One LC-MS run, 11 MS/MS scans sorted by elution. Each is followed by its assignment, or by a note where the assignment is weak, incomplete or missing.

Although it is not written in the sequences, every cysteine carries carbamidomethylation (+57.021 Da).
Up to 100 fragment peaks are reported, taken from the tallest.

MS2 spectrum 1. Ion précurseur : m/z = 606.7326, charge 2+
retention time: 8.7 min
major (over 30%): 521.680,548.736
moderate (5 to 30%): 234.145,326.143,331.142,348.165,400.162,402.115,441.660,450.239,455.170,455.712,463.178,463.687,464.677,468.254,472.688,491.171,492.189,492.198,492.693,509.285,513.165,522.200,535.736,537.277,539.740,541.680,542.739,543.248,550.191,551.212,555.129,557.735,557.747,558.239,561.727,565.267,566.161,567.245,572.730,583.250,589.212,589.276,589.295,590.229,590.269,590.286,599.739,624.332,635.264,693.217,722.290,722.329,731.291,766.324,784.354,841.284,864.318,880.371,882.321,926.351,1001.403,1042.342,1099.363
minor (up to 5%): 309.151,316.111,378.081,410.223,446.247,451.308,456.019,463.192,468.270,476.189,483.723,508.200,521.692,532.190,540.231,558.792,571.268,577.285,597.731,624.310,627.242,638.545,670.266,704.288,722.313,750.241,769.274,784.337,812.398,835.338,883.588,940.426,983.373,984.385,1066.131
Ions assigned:
y(2) 234.145
y(4) 468.254
y(5) 635.264
y(6) 722.290
y(7) 882.321
y(7)²⁺ 441.660
y(8) 1042.342
y(8)²⁺ 521.680
y(9) 1099.363
y(9)²⁺ 550.191
b(3) 331.142
b(4) 491.171
y(4)-H2O 450.239
y(5)-H3PO4 537.277
y(6)-H3PO4 624.310
y(6)-H2O 704.288
y(7)-H3PO4 784.337
y(7)-H2O 864.318
y(8)-H3PO4²⁺ 472.688
y(8)-NH3²⁺ 513.165
y(9)-H3PO4 1001.403
y(9)-NH3²⁺ 541.680
a(4) 463.178
precursor-H3PO4²⁺ 557.747
precursor-H2O²⁺ 597.731
S(ph)PH internal 402.115
First choice: LGCCSS(ph)PHSK (near certain, 98%)
Monoisotopic mass: 1211.4464 Da
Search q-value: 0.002

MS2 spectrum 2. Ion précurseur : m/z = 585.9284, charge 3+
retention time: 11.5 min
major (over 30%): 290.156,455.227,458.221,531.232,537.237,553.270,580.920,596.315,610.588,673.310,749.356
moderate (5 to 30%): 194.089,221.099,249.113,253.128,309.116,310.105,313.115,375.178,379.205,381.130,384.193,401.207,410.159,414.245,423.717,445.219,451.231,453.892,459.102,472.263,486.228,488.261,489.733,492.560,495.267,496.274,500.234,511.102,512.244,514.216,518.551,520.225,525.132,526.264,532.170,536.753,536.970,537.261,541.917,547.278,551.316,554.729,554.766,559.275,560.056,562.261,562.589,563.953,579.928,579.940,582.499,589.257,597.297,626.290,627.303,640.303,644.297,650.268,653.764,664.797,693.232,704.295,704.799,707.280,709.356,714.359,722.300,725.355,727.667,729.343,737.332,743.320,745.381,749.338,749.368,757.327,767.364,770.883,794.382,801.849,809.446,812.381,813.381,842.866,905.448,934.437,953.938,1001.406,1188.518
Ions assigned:
y(2) 253.128
y(4) 495.267
y(5) 596.315
y(6) 725.355
y(7) 812.381
y(8)²⁺ 455.227
y(11)²⁺ 653.764
y(12)²⁺ 722.300
y(14)²⁺ 842.866
y(7)-H2O 794.382
y(9)-H3PO4²⁺ 489.733
y(12)-H3PO4²⁺ 673.310
y(13)-H3PO4²⁺ 737.332
b(7)-H3PO4 749.356
b(7)-H3PO4²⁺ 375.178
b(8)-H3PO4²⁺ 423.717
b(13)-H2O²⁺ 743.320
precursor-H3PO4³⁺ 553.270
precursor-H2O³⁺ 579.928
LQH internal 379.205
First choice: ALQHTES(ph)PSETNKPH (very likely, 90%)
Monoisotopic mass: 1754.7625 Da

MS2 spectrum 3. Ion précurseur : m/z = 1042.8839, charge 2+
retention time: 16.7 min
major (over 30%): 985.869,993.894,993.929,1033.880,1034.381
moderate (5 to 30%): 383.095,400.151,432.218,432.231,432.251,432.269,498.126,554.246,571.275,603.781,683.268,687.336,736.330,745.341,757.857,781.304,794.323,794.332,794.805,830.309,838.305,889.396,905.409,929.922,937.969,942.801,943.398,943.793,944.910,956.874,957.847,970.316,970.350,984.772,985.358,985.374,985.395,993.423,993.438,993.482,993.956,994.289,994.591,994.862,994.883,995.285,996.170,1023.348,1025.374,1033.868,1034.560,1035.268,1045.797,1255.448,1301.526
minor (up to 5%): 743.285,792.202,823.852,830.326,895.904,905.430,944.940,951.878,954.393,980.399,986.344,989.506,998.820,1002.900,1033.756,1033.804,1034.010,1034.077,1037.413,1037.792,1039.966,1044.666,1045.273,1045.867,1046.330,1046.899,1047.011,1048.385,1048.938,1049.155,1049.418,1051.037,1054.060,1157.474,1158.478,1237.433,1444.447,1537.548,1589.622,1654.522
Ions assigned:
y(4) 432.231
y(7) 743.285
y(8) 830.309
y(9) 943.398
y(14)²⁺ 794.323
y(17)²⁺ 956.874
y(18)²⁺ 985.374
b(5) 498.126
b(8) 838.305
b(11) 1255.448
y(14)-H3PO4²⁺ 745.341
b(5)-H3PO4 400.151
b(11)-H3PO4 1157.474
b(11)-H2O 1237.433
b(13)-H3PO4 1301.526
precursor-H3PO4²⁺ 993.894
precursor-H2O²⁺ 1033.880
precursor-NH3²⁺ 1034.381
GS(ph)GT internal 383.095
y(18)²⁺+i 985.869
b(11)-H3PO4+i 1158.478
First choice: DGS(ph)GTPSRHS(ph)LSGSS(ph)PGMK (long shot, 35%) / DGSGT(ph)PSRHS(ph)LSGSS(ph)PGMK (long shot, 25%) / DGS(ph)GTPSRHS(ph)LSGS(ph)SPGMK (long shot, 10%) / DGSGT(ph)PSRHS(ph)LSGS(ph)SPGMK (long shot, 10%)
Same sequence; the site is what is uncertain.

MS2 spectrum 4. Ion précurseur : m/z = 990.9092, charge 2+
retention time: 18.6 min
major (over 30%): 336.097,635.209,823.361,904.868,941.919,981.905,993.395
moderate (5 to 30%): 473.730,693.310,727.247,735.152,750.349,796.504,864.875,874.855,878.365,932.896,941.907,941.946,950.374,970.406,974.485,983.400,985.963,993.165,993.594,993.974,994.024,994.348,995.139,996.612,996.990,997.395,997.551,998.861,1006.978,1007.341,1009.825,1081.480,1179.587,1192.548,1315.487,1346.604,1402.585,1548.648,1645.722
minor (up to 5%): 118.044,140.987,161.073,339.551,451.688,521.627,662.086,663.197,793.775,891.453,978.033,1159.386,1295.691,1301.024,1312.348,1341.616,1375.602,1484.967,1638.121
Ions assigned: none made
First choice: none found

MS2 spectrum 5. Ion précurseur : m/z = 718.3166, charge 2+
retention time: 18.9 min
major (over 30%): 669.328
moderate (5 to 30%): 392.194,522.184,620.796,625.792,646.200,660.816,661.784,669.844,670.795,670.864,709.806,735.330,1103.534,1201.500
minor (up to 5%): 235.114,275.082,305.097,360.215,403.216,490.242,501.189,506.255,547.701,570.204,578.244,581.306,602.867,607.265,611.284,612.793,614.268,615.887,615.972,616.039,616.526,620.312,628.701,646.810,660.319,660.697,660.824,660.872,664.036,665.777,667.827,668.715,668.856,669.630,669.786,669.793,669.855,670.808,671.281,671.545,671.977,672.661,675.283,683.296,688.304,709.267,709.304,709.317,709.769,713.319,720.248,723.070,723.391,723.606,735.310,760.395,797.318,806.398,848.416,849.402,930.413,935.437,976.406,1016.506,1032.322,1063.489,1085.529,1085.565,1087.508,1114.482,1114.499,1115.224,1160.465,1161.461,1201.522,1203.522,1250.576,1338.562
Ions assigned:
y(4) 506.255
y(6) 735.330
y(7) 848.416
y(8) 935.437
y(10) 1201.500
y(11) 1338.562
y(11)²⁺ 669.786
b(2) 235.114
b(4) 501.189
b(10) 1160.465
y(9)-H2O 1016.506
y(10)-H3PO4 1103.534
y(11)-H3PO4²⁺ 620.796
b(4)-H3PO4 403.216
b(5)-H3PO4 490.242
b(5)-H2O 570.204
b(6)-H2O 683.296
precursor-H3PO4²⁺ 669.328
precursor-H2O²⁺ 709.304
precursor-NH3²⁺ 709.806
First choice: PHS(ph)VSLNDTETR (very likely, 90%) / PHSVS(ph)LNDTETR (long shot, 5%)
Same sequence; the site is what is uncertain.
Monoisotopic mass: 1434.6140 Da
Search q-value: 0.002

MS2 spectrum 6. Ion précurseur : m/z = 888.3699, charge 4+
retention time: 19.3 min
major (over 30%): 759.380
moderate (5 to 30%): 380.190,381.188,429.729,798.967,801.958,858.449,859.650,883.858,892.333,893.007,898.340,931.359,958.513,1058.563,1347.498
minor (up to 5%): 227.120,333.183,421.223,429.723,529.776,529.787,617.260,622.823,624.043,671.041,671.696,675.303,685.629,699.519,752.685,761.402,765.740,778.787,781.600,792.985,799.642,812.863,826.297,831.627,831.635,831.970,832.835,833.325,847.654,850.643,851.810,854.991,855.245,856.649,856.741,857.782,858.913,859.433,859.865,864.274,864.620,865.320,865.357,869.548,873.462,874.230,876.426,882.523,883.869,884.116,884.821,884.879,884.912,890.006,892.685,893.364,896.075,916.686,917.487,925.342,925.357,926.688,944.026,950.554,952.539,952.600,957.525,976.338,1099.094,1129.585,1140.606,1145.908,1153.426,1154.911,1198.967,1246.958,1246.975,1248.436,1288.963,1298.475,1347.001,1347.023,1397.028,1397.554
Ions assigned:
y(3) 333.183
y(7) 759.380
y(7)²⁺ 380.190
y(8) 858.449
y(8)²⁺ 429.723
y(9) 957.525
y(10) 1058.563
y(10)²⁺ 529.787
y(11) 1129.585
b(23)²⁺ 1246.958
b(23)³⁺ 831.635
b(24)³⁺ 865.320
b(25)²⁺ 1347.001
b(25)³⁺ 898.340
b(26)³⁺ 931.359
b(21)-NH3²⁺ 1145.908
b(24)-NH3²⁺ 1288.963
precursor-H2O⁴⁺ 883.858
precursor-NH3⁴⁺ 884.116
b(23)³⁺+i 831.970
b(25)²⁺+i 1347.498
First choice: S(ph)SSQRS(ph)PSPGPNHTSNSSNAS(ph)NATVVPQNSSAR (long shot, 10%) / S(ph)SSQRSPS(ph)PGPNHTSNSSNAS(ph)NATVVPQNSSAR (long shot, 10%) / S(ph)SSQRS(ph)PSPGPNHTSNSS(ph)NASNATVVPQNSSAR (long shot, 5%) / S(ph)SSQRSPS(ph)PGPNHTSNSS(ph)NASNATVVPQNSSAR (long shot, 5%)
Same sequence; the site is what is uncertain.

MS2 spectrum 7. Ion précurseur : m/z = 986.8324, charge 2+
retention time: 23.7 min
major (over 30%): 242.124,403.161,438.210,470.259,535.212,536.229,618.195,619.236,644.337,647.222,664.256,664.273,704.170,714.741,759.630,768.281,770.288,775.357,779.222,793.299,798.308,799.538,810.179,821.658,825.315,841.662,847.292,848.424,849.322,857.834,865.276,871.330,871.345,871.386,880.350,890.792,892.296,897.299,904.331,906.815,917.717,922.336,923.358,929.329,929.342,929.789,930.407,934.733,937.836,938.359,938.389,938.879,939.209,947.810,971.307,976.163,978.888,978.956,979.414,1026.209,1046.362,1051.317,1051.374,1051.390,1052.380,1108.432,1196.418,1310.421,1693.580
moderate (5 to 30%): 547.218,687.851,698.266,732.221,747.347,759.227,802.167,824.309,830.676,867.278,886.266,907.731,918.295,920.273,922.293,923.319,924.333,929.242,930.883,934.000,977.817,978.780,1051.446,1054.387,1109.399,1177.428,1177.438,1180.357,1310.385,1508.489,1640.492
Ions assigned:
y(7) 698.266
y(8) 865.276
y(9) 922.293
y(10) 1051.317
y(11) 1180.357
b(5) 535.212
b(6) 664.256
b(7) 793.299
b(8) 922.336
b(9) 1051.390
y(9)-H3PO4 824.309
b(6)-NH3 647.222
b(8)-H2O 904.331
b(11)-H3PO4 1177.428
precursor-H3PO4²⁺ 937.836
precursor-H2O²⁺ 977.817
First choice: NYAGEEEEEGS(ph)GSSEGFD (long shot, 30%) / NYAGEEEEEGSGSS(ph)EGFD (long shot, 25%) / NYAGEEEEEGSGS(ph)SEGFD (long shot, 15%)
Same sequence; the site is what is uncertain.

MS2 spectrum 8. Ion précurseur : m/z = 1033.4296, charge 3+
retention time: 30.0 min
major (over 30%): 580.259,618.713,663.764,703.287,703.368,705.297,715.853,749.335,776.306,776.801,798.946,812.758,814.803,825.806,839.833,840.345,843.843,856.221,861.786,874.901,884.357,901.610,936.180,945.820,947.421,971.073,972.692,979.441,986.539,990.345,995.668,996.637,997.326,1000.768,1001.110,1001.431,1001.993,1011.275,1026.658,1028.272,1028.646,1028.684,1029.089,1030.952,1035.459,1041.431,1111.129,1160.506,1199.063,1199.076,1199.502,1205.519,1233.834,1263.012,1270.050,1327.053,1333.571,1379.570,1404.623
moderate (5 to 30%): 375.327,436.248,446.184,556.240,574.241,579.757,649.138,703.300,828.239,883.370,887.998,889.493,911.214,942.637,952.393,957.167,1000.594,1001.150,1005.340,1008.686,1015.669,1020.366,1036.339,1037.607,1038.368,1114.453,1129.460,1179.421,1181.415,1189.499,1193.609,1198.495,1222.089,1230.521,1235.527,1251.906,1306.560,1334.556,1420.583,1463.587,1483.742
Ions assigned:
y(9)²⁺ 579.757
y(13)²⁺ 839.833
y(14)²⁺ 883.370
y(17)²⁺ 1030.952
y(18)²⁺ 1114.453
y(20)²⁺ 1198.495
y(21)²⁺ 1263.012
y(22)²⁺ 1327.053
b(5) 446.184
b(6) 574.241
b(7) 703.287
b(10) 1038.368
b(13) 1333.571
b(14) 1420.583
y(20)-H2O²⁺ 1189.499
b(6)-H2O 556.240
b(10)-H2O 1020.366
b(24)-H3PO4²⁺ 1270.050
precursor-H3PO4³⁺ 1000.768
precursor-H3PO4³⁺+i 1001.110
First choice: TSADAQEPAS(ph)PVVSPQQS(ph)PPTS(ph)PHTWR (toss-up, 55%)

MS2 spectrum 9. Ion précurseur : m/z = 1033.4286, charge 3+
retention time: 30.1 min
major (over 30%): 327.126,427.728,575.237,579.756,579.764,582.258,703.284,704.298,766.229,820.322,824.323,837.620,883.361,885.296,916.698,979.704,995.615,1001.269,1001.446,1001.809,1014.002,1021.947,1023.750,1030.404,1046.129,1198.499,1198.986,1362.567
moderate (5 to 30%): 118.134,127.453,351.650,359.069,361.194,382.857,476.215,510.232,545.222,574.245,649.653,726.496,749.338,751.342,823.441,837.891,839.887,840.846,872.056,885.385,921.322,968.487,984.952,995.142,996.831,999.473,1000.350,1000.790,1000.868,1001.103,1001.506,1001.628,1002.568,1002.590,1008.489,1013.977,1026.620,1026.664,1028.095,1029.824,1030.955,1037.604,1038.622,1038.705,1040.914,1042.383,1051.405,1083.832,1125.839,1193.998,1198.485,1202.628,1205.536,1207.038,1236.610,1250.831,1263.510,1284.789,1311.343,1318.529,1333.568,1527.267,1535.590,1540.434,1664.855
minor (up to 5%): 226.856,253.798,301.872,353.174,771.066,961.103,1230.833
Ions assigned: none made
First choice: not identified

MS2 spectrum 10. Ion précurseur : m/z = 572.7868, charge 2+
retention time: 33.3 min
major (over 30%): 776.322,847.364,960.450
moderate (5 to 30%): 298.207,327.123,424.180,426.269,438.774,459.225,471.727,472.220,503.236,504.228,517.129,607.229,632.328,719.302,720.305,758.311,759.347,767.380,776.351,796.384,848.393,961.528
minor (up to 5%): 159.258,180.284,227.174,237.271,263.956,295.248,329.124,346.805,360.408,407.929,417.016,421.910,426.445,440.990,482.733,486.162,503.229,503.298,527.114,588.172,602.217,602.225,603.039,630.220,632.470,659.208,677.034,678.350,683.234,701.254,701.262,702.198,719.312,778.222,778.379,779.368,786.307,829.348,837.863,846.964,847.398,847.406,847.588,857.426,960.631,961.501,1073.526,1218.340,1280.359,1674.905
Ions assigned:
y(3) 503.229
y(5) 719.302
y(6) 776.322
y(7) 847.364
y(7)²⁺ 424.180
y(8) 960.450
y(9) 1073.526
b(3) 298.207
b(5) 426.269
y(6)-H2O 758.311
y(7)-H2O 829.348
y(8)-H2O²⁺ 471.727
y(8)-NH3²⁺ 472.220
LL internal 227.174
EY(ph)L internal 486.162
GSEY(ph) internal 517.129
First choice: ALLAGSEY(ph)LK (near certain, 99%)
Monoisotopic mass: 1143.5577 Da
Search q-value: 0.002

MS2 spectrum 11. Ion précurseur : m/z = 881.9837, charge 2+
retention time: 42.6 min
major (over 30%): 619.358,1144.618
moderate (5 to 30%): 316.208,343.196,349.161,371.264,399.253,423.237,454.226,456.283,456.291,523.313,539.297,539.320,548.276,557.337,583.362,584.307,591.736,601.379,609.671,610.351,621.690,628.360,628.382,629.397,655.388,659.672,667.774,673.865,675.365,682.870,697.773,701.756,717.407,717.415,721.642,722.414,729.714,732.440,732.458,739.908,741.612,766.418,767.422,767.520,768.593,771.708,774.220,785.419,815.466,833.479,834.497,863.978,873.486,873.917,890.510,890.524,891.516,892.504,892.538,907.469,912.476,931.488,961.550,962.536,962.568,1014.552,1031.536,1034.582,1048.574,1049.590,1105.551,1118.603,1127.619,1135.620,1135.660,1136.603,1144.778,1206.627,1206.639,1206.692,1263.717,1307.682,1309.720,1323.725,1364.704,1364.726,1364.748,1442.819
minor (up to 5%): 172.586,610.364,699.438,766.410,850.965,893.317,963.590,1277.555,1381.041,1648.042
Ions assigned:
y(3) 423.237
y(5) 619.358
y(6) 732.440
y(7) 833.479
y(8) 890.510
y(9) 961.550
y(10) 1048.574
y(11) 1135.620
y(12) 1206.639
y(13) 1307.682
y(14) 1364.726
y(14)²⁺ 682.870
b(4) 399.253
b(5) 456.283
b(6) 557.337
b(7) 628.360
b(12) 1031.536
b(13) 1144.618
y(7)-H2O 815.466
y(11)-NH3 1118.603
y(14)-H2O²⁺ 673.865
y(16)-NH3²⁺ 766.410
b(6)-H2O 539.320
b(7)-H2O 610.351
b(11)-H2O 912.476
a(4) 371.264
precursor-NH3²⁺ 873.486
TALG internal 343.196
First choice: ITALGTASSAGTLPVTFR (near certain, 99%)
Monoisotopic mass: 1761.9625 Da

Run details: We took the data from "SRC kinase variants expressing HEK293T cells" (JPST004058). The biological material was derived from Homo sapiens. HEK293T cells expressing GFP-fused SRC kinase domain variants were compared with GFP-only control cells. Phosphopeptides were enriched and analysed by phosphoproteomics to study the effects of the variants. Experimental condition: strain: HEK293T; material: cell lysate; extract: TiO2 phosphopeptide enrichment. The protein sample was treated with trypsin for digestion.